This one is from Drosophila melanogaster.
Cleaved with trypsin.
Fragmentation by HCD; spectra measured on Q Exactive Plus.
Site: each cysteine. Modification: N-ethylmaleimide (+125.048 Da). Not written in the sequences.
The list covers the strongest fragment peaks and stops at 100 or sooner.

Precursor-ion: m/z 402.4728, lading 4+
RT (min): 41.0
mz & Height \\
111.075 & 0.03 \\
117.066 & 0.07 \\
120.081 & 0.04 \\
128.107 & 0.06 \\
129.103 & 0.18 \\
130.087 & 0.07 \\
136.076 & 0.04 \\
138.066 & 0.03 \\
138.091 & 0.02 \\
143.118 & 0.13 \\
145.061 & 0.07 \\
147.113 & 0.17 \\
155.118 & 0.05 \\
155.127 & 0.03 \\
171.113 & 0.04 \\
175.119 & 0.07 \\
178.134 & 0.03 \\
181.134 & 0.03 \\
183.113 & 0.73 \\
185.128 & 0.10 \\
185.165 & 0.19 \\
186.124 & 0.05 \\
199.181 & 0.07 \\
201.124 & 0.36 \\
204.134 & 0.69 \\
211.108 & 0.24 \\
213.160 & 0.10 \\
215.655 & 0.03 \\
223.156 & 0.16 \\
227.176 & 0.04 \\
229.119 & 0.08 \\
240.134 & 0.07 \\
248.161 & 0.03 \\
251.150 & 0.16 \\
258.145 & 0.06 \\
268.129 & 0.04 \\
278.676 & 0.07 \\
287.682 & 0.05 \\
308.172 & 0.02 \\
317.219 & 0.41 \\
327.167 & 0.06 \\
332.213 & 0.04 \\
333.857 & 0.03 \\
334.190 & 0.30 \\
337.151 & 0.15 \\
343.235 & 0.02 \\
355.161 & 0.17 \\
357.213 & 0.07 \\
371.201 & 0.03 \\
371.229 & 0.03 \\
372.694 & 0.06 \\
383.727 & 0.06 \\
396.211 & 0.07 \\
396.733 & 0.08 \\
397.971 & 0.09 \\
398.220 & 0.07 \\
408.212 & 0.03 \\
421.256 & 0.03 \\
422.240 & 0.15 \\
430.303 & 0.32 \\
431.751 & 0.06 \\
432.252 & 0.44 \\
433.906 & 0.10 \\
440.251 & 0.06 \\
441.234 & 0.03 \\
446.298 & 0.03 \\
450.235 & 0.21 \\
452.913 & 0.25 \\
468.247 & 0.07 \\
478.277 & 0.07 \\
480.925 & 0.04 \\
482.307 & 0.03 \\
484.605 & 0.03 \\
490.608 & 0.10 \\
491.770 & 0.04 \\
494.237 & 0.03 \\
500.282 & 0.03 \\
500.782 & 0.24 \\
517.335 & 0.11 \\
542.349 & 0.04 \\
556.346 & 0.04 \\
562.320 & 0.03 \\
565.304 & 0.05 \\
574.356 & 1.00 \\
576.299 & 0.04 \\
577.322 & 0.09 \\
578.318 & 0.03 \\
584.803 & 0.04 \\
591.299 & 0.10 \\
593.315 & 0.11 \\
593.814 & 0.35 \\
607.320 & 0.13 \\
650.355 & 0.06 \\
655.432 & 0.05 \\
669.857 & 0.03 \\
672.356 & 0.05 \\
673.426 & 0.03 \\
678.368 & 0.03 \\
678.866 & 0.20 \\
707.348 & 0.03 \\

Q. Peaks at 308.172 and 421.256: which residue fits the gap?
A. The gap equals 113.084 and corresponds to leucine or isoleucine (L/I), which has a residue mass of 113.084.

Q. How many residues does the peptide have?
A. Residues: 14.

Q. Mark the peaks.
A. 185.13 y1, 332.21 y5 2+, 396.73 y6 2+, 432.25 y7 2+, 500.78 y8 2+, 334.19 y8 3+, 565.30 y9 2+, 593.81 y10 2+, 396.21 y10 3+, 650.36 y11 2+, 433.91 y11 3+, 678.87 y12 2+, 452.91 y12 3+, 490.61 y13 3+, 251.15 b2, 308.17 b3, 421.26 b4, 478.28 b5, 607.32 b6, 372.69 b7 2+, 408.21 b8 2+, 584.80 y10-H2O 2+, 669.86 y12-H2O 2+, 223.16 a2, 397.97 precursor-H2O 4+, 398.22 precursor-NH3 4+

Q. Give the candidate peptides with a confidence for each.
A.
1) HLGLGEHAEQALR[Label:13C(6)15N(4)]R[Label:13C(6)15N(4)] [0.99]

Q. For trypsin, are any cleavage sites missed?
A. No site was missed.